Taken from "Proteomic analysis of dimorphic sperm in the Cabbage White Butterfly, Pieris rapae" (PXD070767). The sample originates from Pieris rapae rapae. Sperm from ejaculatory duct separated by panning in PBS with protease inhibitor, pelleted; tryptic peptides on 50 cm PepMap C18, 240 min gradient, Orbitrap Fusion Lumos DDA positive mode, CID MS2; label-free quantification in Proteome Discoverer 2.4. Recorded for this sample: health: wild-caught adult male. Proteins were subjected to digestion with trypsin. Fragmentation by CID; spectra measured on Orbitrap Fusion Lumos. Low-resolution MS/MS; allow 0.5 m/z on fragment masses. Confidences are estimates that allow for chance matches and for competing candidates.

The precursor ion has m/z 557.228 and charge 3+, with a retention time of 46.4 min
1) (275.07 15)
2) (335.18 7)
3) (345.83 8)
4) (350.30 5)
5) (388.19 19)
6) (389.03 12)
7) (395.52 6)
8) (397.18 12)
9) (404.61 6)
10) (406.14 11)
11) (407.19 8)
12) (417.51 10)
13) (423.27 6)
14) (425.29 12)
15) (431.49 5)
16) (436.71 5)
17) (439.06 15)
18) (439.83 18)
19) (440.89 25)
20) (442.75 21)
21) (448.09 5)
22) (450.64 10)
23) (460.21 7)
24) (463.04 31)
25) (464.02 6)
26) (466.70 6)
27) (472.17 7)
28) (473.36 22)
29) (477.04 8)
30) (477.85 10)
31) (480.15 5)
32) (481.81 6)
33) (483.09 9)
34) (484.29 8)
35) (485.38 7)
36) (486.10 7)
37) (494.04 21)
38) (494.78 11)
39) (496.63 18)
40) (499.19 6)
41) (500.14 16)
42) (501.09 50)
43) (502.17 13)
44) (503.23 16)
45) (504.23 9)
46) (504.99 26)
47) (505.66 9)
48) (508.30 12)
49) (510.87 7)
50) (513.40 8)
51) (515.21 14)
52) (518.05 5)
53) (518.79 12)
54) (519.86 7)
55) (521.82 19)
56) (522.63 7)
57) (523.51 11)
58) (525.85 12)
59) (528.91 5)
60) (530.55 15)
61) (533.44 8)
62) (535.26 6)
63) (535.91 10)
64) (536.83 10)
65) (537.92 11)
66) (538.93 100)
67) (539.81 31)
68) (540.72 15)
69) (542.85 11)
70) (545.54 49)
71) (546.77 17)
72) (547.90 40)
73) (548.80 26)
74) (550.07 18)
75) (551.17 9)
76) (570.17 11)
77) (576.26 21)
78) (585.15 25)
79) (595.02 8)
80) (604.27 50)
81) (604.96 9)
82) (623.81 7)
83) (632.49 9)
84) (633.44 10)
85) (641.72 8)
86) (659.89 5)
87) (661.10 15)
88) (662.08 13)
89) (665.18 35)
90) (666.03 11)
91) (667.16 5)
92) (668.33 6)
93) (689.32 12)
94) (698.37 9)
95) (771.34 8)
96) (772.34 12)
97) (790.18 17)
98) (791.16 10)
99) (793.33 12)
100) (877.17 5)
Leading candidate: NC(+57.02)LLC(+57.02)ESQDSGAC(+57.02)R 0.99
Matched intensity: 27%
Backbone bonds with an ion: 10 of 13
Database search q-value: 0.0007
Neutral mass: 1668.662 Da
Identified fragments: 604.27 (b10++), 501.09 (b4+), 665.18 (y6+), 463.04 (y4+), 585.15 (y10++), 550.07 (y5+), 790.18 (b6+), 503.23 (b8++), 661.10 (b5+), 439.06 (b7++), 502.17 (b4+ isotope), 397.18 (y7++), 666.03 (y6+ isotope), 406.14 (y3+), 791.16 (b6+ isotope), 698.37 (y12++), 551.17 (y5+ isotope), 483.09 (b4-H2O+), 641.72 (y11++), 464.02 (y4+ isotope), 877.17 (b7+)